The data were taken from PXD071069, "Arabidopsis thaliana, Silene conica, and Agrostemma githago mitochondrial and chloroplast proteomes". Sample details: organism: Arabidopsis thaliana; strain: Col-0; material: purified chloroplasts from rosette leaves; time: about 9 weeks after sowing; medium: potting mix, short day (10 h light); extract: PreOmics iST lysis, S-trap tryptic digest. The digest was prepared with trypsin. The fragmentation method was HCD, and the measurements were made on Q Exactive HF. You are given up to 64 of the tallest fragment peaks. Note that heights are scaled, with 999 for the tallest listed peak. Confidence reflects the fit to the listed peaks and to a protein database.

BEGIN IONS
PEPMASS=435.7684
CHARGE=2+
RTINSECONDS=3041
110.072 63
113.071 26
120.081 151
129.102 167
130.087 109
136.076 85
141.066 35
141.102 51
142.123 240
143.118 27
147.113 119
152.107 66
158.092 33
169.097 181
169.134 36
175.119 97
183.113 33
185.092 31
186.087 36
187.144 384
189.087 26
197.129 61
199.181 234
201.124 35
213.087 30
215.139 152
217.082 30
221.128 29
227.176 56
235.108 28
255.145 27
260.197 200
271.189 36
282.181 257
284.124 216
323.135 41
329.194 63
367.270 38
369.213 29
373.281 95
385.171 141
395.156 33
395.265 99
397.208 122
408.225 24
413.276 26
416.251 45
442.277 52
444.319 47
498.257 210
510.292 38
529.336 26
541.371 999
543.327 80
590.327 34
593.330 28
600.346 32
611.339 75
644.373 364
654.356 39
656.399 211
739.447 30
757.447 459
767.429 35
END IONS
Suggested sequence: ITDPAILK
Confidence in the match: high, 99%
Other candidates: none
Molecular formula: C40H71N9O12
Monoisotopic mass: 869.5222 Da
Matched intensity: 70%
Backbone bonds with an ion: 7 of 7
Observed mass: 869.522 Da
Peak identities:
- y1 +K, 147.113
- y2 +L, 260.197
- y3 +I, 373.281
- y4 +A, 444.319
- y5 +P, 541.371
- y5++, 271.189
- y6 +D, 656.399
- y7 +T, 757.447
- b2 +IT, 215.139
- b5 +DPA, 498.257
- b6 +I, 611.339
- y1-H2O, 129.102
- y1-NH3, 130.087
- b2-H2O, 197.129
- b6-H2O, 593.330
- a2, 187.144
- internal PA-CO, 141.102
- internal PA, 169.097
- internal DP-CO, 185.092
- internal TD-CO, 189.087
- internal IL-CO, 199.181
- internal DP, 213.087
- internal TD, 217.082
- internal IL, 227.176
- internal PAI, 282.181
- internal DPA, 284.124
- internal TDPA, 385.171
- internal PAIL, 395.265
- internal DPAI, 397.208